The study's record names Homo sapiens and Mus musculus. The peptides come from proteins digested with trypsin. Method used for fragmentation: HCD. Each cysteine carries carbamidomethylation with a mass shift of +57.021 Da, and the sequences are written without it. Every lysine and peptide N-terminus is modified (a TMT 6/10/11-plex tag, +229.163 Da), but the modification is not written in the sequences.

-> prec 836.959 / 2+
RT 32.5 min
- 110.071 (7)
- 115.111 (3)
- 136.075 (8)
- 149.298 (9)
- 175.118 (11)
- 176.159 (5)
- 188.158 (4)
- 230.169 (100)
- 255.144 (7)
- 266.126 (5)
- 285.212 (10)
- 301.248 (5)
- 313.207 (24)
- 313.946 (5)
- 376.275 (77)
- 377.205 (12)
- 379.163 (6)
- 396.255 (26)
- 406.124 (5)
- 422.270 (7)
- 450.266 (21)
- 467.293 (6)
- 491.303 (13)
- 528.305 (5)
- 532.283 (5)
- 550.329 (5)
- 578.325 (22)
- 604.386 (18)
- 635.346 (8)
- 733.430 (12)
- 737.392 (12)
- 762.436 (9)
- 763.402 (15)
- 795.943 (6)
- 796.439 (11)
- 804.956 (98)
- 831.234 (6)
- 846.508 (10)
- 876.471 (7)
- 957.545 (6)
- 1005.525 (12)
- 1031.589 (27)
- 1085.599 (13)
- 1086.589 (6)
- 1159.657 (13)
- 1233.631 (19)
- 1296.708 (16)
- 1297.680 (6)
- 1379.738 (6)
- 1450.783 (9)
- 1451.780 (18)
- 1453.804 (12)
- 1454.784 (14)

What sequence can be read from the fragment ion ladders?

Precursor m/z 836.959, charge 2+, neutral mass 1671.903 Da.

Reading the y ions from the C-terminus, with water plus a proton (19.018) as the start:
y1 376.275: +357.257 = K(+229.16)
y2 491.303: +115.028 = D
y3 604.386: +113.083 = L/I
y4 733.430: +129.044 = E
y5 846.508: +113.078 = L/I
y7 1031.589: +185.081 = a gap that could be A + N, or G + Q
y8 1159.657: +128.068 = Q
y9 1296.708: +137.051 = H
Gap between the last y ion and the whole peptide (MH+): 376.20 = M(+15.99) with the terminal +229.16

From these steps alone: M[+15.9949]HQ<185.081>LELDK. Mass does not tell L from I, so L stands for either.

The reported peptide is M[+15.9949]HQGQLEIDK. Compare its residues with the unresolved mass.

185.081 = GQ (calculated 185.080)
Total: 1671.902 Da calculated, 1671.903 Da from the precursor.

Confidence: 0.99
Marked peaks: 110.071: imm(H), 230.169: cleaved tag, 376.275: y1, 377.205: b1, 450.266: b2-CH4SO, 491.303: y2, 578.325: b3-CH4SO, 604.386: y3, 635.346: b4-CH4SO, 733.430: y4, 763.402: b5-CH4SO, 804.956: precursor-CH4SO++, 846.508: y5, 957.545: y6-NH3, 1005.525: b7-CH4SO, 1031.589: y7, 1159.657: y8, 1296.708: y9